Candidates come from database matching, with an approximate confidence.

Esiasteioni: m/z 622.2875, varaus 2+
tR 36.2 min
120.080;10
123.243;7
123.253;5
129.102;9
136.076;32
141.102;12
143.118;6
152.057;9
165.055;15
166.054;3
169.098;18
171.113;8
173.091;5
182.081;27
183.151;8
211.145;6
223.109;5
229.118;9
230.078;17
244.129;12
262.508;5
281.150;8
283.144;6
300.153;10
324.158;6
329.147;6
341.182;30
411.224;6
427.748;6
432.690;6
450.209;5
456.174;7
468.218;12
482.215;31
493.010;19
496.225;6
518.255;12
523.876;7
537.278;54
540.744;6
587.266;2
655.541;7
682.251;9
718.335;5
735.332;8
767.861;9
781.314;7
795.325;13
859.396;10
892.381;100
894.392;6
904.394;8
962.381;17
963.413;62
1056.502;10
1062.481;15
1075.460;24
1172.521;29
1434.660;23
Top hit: APLEDDHGGAVY [firm]
Modifications: none
Elemental formula: C54H78N14O20
Calculated monoisotopic mass: 1242.5517 Da
Precursor mass error: +7.0 ppm
Explained intensity: 49%
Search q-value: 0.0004
Source protein: Integrin alpha-1 (ITGA1, P56199)
Residues: 593-604
Species: Homo sapiens
Measured neutral mass: 1242.560 Da
Order not shown by the fragments: D5-G9
Peaks accounted for:
136.076,immonium Y
141.102,a2
143.118,internal AV-CO
169.098,b2
171.113,internal AV
182.081,y1
183.151,internal PL-CO
211.145,internal PL
281.150,y2
411.224,b4
482.215,b10++
892.381,b9
962.381,y9
963.413,b10
1062.481,b11
1075.460,y10
1172.521,y11

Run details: Sampled organism(s): Homo sapiens. Experimental condition: strain: C1R.B*35:01; material: B-lymphoblastoid cells; genotype: transfected with HLA-B*35:01; treatment: uninfected; extract: HLA class I peptides immunopurified with W6/32 antibody; fraction: pool 2. Digestion protocol: none (no protease). Acquisition instrument: Q Exactive.